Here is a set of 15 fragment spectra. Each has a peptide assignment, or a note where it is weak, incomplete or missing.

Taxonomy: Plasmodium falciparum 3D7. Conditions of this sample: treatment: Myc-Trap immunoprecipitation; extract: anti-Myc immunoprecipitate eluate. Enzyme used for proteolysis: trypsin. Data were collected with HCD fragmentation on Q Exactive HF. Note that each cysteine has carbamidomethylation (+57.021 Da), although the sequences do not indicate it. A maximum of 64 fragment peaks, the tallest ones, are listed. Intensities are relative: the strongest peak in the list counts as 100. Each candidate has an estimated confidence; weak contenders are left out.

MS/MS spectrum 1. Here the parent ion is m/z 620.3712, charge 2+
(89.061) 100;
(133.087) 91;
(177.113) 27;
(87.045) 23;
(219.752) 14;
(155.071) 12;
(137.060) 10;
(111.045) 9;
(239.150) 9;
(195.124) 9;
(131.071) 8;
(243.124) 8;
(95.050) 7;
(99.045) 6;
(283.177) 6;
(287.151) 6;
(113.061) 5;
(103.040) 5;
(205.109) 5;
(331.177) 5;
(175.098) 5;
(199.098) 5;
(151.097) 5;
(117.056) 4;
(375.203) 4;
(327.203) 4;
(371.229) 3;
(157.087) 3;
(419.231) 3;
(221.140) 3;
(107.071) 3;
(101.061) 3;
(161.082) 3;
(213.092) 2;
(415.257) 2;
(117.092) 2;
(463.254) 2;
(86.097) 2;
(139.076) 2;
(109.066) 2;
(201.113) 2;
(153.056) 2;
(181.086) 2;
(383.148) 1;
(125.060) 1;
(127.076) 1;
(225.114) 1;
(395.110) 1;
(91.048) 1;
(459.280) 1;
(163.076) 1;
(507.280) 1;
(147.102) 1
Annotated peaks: no assignments
Peptide call: unassigned

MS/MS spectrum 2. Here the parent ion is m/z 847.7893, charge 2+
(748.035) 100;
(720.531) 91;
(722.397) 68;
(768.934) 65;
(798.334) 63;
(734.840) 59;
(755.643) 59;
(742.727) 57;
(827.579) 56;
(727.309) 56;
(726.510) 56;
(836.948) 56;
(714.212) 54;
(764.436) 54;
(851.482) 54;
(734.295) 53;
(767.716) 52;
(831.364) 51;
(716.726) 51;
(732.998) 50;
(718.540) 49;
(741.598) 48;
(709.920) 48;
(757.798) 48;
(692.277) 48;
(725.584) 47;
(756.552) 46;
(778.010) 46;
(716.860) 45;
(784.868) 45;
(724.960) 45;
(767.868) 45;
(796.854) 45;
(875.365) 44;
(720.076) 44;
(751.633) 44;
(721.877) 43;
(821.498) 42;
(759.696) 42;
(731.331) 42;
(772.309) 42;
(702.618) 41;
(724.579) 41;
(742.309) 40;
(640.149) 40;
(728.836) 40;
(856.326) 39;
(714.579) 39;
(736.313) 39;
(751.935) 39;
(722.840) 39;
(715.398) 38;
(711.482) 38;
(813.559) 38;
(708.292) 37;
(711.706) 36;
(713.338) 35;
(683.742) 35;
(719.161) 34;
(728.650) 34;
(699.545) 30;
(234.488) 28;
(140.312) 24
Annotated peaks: no assignments
Peptide call: no peptide assigned

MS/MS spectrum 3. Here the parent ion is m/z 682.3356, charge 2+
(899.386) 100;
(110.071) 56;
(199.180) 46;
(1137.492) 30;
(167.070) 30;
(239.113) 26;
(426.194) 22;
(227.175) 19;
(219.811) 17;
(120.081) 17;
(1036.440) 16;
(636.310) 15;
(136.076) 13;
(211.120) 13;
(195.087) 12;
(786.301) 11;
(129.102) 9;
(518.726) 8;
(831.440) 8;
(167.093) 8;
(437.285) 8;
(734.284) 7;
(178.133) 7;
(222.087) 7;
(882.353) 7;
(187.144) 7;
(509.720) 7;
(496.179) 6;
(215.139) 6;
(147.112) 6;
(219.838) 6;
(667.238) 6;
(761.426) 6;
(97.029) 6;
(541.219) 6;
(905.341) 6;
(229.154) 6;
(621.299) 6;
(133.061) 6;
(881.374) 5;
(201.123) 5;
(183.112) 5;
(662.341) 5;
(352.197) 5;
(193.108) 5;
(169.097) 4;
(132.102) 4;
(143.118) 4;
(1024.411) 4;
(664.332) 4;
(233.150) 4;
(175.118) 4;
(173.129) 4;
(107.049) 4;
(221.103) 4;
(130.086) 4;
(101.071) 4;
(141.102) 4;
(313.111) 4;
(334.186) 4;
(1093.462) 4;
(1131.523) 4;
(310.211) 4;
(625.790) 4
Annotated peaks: no assignments
Peptide call: no reliable match

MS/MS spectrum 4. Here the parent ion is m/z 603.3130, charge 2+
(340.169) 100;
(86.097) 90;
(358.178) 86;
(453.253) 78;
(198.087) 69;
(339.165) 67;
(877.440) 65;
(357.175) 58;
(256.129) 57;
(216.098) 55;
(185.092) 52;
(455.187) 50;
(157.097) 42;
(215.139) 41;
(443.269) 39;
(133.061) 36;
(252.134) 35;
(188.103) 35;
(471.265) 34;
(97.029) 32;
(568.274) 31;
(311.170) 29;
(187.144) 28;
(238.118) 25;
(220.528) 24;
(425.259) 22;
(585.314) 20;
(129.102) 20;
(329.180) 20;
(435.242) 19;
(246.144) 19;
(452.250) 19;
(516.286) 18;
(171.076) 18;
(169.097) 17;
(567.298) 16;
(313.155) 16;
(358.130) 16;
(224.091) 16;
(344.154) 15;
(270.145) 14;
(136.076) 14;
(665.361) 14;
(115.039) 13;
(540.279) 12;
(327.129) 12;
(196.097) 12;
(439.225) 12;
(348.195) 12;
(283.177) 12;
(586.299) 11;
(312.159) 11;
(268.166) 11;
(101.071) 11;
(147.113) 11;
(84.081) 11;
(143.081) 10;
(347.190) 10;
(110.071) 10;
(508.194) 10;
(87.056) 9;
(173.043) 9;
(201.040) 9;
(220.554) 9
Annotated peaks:
84.081 imm. K-NH3
86.097 imm. L/I
87.056 a1
101.071 imm. Q
129.102 y1-H2O
136.076 imm. Y
147.113 y1
188.103 a2
198.087 b2-H2O
216.098 b2
311.170 b3-H2O
312.159 b3-NH3
327.129 int PDN
329.180 b3
439.225 y7 2+
455.187 int PDNQ
568.274 int PDNQI
665.361 y5
877.440 y7
Peptide call: NTIPDNQIYK
Match probability: 60%
Lower-ranked matches: something else (prob. 40%)

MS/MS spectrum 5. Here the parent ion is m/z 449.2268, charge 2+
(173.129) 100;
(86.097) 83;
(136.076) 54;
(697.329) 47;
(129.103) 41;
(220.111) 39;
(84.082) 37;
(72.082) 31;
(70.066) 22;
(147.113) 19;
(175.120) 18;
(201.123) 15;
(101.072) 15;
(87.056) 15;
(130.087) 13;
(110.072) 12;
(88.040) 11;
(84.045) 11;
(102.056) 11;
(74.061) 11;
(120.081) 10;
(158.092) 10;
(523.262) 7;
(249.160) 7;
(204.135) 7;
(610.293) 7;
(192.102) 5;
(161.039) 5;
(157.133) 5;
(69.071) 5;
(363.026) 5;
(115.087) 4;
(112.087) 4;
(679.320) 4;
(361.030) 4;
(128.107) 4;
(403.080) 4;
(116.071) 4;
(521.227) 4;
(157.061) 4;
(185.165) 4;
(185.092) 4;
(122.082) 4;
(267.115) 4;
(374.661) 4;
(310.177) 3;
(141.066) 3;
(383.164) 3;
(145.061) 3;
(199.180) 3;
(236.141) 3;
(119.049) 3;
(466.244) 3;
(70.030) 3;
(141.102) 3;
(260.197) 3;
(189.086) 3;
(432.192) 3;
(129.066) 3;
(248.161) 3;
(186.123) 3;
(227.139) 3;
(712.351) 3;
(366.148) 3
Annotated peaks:
72.082 imm. V
74.061 a1
112.087 imm. R-NH3
120.081 imm. F
158.092 y1-NH3
173.129 a2
175.120 y1
201.123 b2
466.244 y4
523.262 y5
610.293 y6
679.320 y7-H2O
697.329 y7
Peptide call: TVSSGFGSR
Match probability: 80%
Lower-ranked matches: something else (prob. 20%)

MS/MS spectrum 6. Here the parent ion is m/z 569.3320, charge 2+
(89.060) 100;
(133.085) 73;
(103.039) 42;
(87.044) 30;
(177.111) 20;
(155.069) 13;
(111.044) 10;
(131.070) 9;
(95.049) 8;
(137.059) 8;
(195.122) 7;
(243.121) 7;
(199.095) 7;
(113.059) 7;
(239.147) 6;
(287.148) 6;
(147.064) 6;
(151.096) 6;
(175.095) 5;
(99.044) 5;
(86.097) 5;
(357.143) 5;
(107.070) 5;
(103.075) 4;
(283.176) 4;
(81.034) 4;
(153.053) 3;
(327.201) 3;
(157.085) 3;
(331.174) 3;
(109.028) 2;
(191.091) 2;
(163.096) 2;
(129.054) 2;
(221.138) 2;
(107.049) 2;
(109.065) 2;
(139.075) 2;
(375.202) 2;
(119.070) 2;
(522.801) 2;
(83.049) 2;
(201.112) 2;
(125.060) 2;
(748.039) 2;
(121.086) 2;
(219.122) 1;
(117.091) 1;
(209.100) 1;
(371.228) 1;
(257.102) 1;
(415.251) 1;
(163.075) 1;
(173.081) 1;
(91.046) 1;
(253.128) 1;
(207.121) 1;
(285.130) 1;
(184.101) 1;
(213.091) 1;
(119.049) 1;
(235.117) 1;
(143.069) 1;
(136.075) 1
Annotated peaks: no assignments
Peptide call: no reliable match

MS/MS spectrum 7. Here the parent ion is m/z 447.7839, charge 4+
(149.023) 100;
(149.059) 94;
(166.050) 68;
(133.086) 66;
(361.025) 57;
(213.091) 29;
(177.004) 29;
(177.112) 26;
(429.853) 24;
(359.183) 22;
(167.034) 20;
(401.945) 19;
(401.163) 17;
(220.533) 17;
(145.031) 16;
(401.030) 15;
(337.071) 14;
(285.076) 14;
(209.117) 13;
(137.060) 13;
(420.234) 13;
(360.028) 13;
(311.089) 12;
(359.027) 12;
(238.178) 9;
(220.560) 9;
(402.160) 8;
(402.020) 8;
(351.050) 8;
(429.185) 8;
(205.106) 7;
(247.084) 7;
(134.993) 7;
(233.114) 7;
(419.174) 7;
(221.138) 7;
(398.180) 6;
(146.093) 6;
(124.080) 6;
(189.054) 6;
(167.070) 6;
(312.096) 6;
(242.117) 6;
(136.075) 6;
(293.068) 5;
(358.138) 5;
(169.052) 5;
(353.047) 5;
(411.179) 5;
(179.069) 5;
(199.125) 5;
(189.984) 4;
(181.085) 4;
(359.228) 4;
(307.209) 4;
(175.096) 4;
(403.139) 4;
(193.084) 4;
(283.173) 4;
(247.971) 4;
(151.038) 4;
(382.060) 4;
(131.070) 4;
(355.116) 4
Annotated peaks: no assignments
Peptide call: no confident match

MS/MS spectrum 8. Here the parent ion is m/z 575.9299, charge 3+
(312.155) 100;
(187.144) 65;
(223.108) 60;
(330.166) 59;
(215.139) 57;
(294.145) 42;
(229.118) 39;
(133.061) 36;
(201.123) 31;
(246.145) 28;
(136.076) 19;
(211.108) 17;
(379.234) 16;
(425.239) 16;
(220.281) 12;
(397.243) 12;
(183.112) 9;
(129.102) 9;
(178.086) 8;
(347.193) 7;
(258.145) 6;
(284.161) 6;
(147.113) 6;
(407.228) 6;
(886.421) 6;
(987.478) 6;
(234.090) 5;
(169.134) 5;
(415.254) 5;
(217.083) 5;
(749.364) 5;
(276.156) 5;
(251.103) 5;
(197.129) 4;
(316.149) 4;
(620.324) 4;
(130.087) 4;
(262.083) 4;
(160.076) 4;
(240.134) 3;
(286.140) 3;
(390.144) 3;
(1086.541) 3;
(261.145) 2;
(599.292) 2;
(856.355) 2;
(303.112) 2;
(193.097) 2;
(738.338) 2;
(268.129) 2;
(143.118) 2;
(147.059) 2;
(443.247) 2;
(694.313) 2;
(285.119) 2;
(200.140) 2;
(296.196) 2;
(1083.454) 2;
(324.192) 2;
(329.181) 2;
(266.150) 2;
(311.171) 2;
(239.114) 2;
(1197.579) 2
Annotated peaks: no assignments
Peptide call: unidentified

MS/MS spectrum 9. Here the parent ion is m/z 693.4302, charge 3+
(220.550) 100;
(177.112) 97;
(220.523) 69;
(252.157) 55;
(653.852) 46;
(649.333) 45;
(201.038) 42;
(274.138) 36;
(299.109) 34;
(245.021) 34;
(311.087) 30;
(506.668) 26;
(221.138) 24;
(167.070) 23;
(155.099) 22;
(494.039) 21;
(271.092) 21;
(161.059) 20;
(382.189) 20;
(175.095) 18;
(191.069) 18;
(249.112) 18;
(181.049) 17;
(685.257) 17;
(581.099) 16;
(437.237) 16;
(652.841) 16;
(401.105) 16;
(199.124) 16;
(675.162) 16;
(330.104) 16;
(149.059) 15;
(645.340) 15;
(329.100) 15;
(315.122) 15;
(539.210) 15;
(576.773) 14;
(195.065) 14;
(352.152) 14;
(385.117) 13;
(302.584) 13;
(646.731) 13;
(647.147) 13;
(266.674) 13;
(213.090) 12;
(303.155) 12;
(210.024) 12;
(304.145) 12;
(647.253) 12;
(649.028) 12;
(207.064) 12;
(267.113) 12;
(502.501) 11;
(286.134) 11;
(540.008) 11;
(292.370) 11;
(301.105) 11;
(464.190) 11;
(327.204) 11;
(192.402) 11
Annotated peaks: no assignments
Peptide call: not identified

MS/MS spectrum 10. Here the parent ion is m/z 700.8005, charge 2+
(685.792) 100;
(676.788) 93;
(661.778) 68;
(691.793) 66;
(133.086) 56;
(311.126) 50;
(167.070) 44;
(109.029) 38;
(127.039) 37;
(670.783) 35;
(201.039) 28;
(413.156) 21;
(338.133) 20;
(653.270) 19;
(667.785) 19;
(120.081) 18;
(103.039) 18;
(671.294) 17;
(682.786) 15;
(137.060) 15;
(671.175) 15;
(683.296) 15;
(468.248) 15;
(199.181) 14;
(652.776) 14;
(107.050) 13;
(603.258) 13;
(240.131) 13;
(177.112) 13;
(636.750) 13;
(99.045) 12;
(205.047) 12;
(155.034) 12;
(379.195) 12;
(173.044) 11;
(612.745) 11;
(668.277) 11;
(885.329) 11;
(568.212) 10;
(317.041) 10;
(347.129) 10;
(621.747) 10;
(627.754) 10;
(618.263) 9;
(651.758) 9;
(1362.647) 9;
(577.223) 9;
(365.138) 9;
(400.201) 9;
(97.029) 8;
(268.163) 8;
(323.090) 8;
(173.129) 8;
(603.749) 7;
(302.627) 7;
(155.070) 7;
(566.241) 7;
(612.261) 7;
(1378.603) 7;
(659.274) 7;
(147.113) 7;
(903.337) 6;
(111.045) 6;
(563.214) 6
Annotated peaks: no assignments
Peptide call: unidentified

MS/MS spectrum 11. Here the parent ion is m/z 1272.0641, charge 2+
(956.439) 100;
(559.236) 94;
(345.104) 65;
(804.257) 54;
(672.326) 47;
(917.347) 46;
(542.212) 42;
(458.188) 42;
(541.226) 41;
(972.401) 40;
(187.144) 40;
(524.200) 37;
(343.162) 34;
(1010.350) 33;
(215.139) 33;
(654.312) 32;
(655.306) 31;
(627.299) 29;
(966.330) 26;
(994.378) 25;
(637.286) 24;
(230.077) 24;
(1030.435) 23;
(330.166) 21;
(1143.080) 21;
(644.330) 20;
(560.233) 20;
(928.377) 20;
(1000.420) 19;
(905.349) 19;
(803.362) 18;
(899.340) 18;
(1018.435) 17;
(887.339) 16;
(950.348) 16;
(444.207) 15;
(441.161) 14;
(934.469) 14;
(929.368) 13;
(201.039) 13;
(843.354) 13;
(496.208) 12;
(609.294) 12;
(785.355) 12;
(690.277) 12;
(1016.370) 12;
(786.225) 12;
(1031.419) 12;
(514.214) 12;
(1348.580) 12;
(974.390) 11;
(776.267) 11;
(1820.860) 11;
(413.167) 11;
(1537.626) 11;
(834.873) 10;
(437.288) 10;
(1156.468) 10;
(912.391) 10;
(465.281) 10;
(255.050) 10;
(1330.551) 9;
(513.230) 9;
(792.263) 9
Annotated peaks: no assignments
Peptide call: no peptide assigned

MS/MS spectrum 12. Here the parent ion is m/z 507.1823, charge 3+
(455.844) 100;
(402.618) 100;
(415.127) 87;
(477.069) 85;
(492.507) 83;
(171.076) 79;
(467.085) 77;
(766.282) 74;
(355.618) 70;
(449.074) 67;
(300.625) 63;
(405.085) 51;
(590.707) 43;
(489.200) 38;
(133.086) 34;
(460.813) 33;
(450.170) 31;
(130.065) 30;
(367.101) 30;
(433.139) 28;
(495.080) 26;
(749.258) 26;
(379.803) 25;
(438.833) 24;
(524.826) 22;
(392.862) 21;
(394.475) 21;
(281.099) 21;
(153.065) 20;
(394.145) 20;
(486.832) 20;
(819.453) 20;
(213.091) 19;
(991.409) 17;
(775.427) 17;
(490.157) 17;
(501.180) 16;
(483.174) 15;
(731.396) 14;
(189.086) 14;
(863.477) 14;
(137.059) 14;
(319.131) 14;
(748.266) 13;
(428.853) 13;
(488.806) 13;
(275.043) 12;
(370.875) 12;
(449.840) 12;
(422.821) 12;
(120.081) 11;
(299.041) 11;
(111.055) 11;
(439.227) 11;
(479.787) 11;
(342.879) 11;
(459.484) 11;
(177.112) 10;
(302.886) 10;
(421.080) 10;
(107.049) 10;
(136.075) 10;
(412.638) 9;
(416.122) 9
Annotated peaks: no assignments
Peptide call: unidentified

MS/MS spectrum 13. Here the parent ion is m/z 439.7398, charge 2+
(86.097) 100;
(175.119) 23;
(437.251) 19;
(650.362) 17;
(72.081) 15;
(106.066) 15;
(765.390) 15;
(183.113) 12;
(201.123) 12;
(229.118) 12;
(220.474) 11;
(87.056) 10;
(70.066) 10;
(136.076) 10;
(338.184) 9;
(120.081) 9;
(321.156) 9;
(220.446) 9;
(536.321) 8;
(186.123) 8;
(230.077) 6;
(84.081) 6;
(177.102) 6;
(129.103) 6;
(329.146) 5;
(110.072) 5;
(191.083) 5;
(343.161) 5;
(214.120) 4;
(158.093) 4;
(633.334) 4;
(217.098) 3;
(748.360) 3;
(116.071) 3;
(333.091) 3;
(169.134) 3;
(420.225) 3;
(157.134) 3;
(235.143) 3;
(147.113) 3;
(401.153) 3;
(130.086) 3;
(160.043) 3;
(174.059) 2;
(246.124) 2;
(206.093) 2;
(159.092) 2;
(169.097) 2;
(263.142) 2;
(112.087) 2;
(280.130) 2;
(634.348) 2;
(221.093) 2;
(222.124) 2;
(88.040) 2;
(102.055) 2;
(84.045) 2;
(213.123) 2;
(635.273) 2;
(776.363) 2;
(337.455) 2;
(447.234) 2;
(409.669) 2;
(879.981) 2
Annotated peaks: no assignments
Peptide call: none found

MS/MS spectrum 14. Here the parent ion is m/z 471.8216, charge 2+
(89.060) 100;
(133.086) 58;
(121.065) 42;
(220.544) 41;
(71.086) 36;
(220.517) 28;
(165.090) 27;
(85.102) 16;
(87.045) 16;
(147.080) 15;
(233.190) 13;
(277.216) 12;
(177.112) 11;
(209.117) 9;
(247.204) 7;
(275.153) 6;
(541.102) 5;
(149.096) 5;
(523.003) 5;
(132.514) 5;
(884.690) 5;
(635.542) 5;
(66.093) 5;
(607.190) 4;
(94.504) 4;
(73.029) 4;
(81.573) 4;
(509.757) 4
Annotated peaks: no assignments
Peptide call: no peptide assigned

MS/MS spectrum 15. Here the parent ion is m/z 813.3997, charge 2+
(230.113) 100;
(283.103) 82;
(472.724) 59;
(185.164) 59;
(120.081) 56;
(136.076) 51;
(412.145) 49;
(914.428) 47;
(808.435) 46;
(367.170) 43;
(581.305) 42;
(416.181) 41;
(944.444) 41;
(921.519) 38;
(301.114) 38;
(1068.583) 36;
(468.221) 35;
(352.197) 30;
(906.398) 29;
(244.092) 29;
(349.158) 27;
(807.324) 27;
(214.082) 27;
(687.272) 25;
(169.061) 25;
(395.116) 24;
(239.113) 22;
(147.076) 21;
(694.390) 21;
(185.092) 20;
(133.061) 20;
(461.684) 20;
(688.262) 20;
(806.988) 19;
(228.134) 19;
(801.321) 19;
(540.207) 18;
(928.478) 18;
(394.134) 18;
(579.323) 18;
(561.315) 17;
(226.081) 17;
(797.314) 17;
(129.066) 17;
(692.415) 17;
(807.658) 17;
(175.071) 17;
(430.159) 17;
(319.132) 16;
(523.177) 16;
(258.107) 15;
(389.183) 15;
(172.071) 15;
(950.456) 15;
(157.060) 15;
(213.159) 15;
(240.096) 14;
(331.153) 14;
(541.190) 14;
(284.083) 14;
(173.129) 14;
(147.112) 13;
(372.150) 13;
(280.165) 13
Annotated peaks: no assignments
Peptide call: unassigned